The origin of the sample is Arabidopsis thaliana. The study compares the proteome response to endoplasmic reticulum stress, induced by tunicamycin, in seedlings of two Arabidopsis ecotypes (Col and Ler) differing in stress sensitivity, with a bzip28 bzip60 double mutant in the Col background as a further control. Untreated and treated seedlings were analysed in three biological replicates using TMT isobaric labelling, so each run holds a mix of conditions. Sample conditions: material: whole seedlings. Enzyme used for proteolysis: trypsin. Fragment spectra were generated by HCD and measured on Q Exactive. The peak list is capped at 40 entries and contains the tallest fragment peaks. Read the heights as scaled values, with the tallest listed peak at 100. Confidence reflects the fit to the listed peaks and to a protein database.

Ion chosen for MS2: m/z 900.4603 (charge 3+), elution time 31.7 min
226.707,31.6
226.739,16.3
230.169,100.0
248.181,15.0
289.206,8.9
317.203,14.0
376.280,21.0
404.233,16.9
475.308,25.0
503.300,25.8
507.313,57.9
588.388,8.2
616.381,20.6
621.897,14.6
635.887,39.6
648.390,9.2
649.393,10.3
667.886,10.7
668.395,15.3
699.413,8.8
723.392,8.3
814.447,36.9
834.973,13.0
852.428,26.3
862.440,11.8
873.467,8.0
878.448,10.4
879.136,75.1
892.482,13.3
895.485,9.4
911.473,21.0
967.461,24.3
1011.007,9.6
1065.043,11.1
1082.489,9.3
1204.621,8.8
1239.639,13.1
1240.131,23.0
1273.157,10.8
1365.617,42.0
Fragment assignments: {"intact tag": 230.169, "prec-CH4SO 3+": 879.136, "y2": 507.313, "y9": 1365.617, "b6-CH4SO": 814.447, "y5": 852.428, "b3": 503.300, "a3": 475.308, "y6": 967.461, "y11 2+": 911.473, "y1": 376.280, "b4": 616.381, "b2": 404.233, "b8 2+ M+1": 668.395, "b1": 317.203, "b8 2+": 667.886, "b6": 878.448, "y7": 1082.489, "a1": 289.206, "b5-CH4SO": 699.413, "y4": 723.392, "a4": 588.388}
Best match: [TMT6plex]-SSVLM[Oxidation]DVK[TMT6plex]PWDDETDMK[TMT6plex] (confidence 99%)
Modifications: a TMT 6/10/11-plex tag on the N-terminus, oxidation on M5, a TMT 6/10/11-plex tag on K8 and a TMT 6/10/11-plex tag on K17 | Elemental formula: C109[13C]12H194N23[15N]3O38S2 | Monoisotopic mass: 2698.3802 Da | Precursor error: -7.8 ppm | Matched intensity: 69% | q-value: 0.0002 | Neutral mass: 2698.359 Da